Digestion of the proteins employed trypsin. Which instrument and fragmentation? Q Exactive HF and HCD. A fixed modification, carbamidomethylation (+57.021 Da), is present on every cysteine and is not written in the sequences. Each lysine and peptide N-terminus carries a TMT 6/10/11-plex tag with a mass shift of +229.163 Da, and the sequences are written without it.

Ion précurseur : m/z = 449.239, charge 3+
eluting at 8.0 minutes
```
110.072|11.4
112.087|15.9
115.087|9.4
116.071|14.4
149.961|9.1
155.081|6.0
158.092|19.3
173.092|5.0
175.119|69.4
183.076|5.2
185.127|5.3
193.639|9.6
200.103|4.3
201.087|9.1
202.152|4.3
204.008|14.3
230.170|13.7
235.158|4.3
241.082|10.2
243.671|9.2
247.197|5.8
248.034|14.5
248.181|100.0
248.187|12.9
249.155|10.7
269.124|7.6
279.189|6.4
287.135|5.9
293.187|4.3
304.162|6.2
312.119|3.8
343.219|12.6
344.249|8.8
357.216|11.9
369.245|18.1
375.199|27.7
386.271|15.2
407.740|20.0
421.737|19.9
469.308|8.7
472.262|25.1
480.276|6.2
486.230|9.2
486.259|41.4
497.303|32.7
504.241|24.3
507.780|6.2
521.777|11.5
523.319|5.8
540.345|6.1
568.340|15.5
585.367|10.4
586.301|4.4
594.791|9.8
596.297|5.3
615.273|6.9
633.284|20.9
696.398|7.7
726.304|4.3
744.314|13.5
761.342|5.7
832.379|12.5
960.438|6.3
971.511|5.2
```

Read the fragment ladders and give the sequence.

For precursor m/z 449.239 and charge 3+: neutral mass 1344.695 Da.

Series: y; read from: C-terminus; start: water plus a proton (19.018):
y1 175.119: +156.101 = R
y2 304.162: +129.043 = E
y3 375.199: +71.037 = A
y4 504.241: +129.042 = E
y5 633.284: +129.043 = E
y6 761.342: +128.058 = Q
y7 832.379: +71.037 = A
y8 960.438: +128.059 = Q
Last y ion to MH+: 385.26 = R with the terminal +229.16

With a proton (1.007) as the starting point, the b ladder from the N-terminus reads:
b1 386.271: +385.264 = R with the terminal +229.16
b3 585.367: +199.096 = perhaps A + Q (order unknown)
b 971.511: +386.144 = a stretch that the mass alone does not identify
From the final b ion to the whole peptide (MH+ minus water): 356.18 = a stretch that the mass alone does not identify

The peptide matched here is RQAQEEAER; its mass is calculated as 1344.695 Da.

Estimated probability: 99%
Fragment annotation:
y(1): 175.119
y(2): 304.162
y(3): 375.199
y(4): 504.241
y(5): 633.284
y(6): 761.342
y(7): 832.379
y(8): 960.438
b(1): 386.271
b(1)^2: 193.639
b(3): 585.367
b(3)^2: 293.187
b(4)^2: 357.216
b(5)^2: 421.737
b(6): 971.511
b(6)^2: 486.259
b(7)^2: 521.777
b(8)^2: 586.301
y(1)-NH3: 158.092
y(2)-NH3: 287.135
y(4)-H2O: 486.230
y(5)-H2O: 615.273
y(6)-NH3: 744.314
b(2)-NH3: 497.303
b(2)-NH3^2: 249.155
b(3)-NH3: 568.340
b(4)-NH3: 696.398
internal-EA-CO: 173.092
internal-EA-H2O: 183.076
internal-QA: 200.103
internal-EA: 201.087
immonium R-NH3: 112.087
intact tag: 230.170